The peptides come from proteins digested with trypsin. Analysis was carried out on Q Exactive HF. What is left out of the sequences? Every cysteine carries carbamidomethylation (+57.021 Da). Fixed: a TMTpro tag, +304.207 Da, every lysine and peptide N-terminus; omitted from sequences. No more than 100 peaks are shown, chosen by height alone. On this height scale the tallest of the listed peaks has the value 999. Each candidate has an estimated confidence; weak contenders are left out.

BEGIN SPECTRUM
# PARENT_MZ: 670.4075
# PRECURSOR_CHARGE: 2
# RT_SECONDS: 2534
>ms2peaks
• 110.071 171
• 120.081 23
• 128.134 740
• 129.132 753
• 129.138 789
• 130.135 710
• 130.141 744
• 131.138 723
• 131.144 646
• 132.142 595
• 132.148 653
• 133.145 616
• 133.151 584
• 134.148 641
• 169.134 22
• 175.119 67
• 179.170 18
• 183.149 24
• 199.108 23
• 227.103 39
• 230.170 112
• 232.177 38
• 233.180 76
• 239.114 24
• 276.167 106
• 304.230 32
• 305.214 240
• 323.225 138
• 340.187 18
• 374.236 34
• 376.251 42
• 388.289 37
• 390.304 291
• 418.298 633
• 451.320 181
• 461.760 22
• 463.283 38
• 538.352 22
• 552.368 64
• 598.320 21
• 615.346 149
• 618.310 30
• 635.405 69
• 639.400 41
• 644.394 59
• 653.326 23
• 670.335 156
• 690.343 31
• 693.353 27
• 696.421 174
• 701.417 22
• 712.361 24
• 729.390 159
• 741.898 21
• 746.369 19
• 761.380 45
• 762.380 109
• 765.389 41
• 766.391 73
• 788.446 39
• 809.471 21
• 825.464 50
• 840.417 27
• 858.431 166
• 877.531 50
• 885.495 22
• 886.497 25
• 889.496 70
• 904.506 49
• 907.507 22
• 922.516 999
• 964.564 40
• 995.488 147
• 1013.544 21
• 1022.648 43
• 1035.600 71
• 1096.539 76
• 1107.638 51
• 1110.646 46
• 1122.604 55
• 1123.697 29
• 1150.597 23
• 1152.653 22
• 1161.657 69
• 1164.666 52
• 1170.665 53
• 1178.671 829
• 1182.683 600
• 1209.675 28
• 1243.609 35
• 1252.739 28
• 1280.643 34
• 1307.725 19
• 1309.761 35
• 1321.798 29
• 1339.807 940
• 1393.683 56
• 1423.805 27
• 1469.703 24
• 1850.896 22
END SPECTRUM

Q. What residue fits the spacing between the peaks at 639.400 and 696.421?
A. Spacing 57.021 -> glycine (G), residue mass 57.021.

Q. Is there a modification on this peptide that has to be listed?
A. No, none.

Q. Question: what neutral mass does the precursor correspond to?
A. 1338.800 Da. Working: subtract the proton mass 1.00728 from the m/z, then multiply by 2.

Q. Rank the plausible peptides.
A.
1) LPEGSTK | confident, 99%

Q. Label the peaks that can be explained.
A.
  451.320 y1+
  552.368 y2+
  639.400 y3+
  696.421 y4+
  825.464 y5+
  922.516 y6+
  461.760 y6++
  418.298 b1+
  644.394 b3+
  701.417 b4+
  788.446 b5+
  889.496 b6+
  904.506 y6-H2O+
  390.304 a1+
  1339.807 parent+
  305.214 tag ion
  128.134 reporter ion
  129.132 reporter ion
  129.138 reporter ion
  130.135 reporter ion
  130.141 reporter ion
  131.138 reporter ion
  131.144 reporter ion
  132.142 reporter ion
  132.148 reporter ion
  133.145 reporter ion
  133.151 reporter ion
  134.148 reporter ion

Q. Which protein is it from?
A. NudC domain-containing protein 1 (Nudcd1, A0A9K3Y8F7), residues 290 to 296.

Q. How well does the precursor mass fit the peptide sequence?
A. Against the calculated m/z of 670.4075, the error is 0.0 ppm.

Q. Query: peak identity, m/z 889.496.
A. m/z 889.496 corresponds to b6+, i.e. the first 6 residues (LPEGST), charge 1+.

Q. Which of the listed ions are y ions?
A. y1, y2, y3, y4, y5 and y6.